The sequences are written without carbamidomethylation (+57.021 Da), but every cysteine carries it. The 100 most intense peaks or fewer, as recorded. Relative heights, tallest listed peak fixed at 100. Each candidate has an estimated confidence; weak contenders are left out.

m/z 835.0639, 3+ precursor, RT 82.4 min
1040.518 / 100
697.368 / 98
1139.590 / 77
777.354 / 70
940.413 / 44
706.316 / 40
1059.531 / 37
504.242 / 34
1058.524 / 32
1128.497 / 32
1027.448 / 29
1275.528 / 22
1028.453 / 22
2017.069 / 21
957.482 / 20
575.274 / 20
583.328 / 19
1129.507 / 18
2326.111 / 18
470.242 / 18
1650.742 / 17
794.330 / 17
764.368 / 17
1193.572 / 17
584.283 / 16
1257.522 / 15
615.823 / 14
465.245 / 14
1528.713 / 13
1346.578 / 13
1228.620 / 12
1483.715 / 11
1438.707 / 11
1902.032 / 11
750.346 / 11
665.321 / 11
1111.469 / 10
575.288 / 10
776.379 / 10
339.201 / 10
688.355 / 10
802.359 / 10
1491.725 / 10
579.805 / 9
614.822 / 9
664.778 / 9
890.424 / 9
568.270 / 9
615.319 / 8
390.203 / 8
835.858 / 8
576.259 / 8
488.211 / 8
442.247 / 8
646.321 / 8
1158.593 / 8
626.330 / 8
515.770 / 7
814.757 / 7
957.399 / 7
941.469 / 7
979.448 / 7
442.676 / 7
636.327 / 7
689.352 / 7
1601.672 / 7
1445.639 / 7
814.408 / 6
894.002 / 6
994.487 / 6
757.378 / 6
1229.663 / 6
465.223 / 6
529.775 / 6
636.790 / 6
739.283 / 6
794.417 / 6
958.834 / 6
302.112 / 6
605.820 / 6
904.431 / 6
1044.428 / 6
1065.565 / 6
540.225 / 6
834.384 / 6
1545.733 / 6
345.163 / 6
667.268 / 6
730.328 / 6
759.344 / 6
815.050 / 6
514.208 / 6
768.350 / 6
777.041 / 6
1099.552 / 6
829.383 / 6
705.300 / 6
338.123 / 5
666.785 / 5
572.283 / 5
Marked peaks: y3 +ENK at 390.203 | y4 +N at 504.242 | y5 +A at 575.274 | y6 +M at 706.316 | y7 +A at 777.354 | y8 +Y at 940.413 | y9 +S at 1027.448 | y10 +T at 1128.497 | y11 +M[Oxidation] at 1275.528 | y12 +A at 1346.578 | y13 +V at 1445.639 | b3 +LPQ at 339.201 | b4 +M at 470.242 | b5 +I at 583.328 | b6 +N at 697.368 | b7 +P at 794.417 | b8 +Y at 957.482 | b9 +T at 1058.524 | b11 +VA at 1228.620 | y7-H2O at 759.344 | y10-NH3 at 1111.469 | y11-H2O at 1257.522 | y12-H2O++ at 664.778 | b9-H2O at 1040.518 | b10-H2O at 1139.590 | b14-H2O at 1545.733 | a4 at 442.247 | p-NH3+++ at 829.383 | internal PQMIN at 584.283 | y9 iso1 at 1028.453 | b9 iso1 at 1059.531 | y10 iso1 at 1129.507
Leading candidate: LPQMINPYTVAM[Oxidation]TSYAMANENK - 99%
PTMs: oxidation on M12 | Chemical formula: C108H171N27O35S3 | Calculated monoisotopic mass: 2502.1593 Da | Error: +4.2 ppm | Explained intensity: 60% | Backbone bonds with an ion: 17 of 21 | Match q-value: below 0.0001 | Measured neutral mass: 2502.170 Da

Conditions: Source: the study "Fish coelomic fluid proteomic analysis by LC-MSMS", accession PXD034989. The study characterises the proteome of rainbow trout coelomic fluid and looks for proteins that explain why salmonid eggs stay viable after ovulation. Coelomic fluid from three salmonid species was compared with ovarian fluid from non-salmonid fishes. Rainbow trout coelomic fluid was also fractionated by gel filtration and anion exchange, and the fractions that preserved egg viability were analysed. Peptides were produced with trypsin as the protease. The mass spectrometer was timsTOF Pro.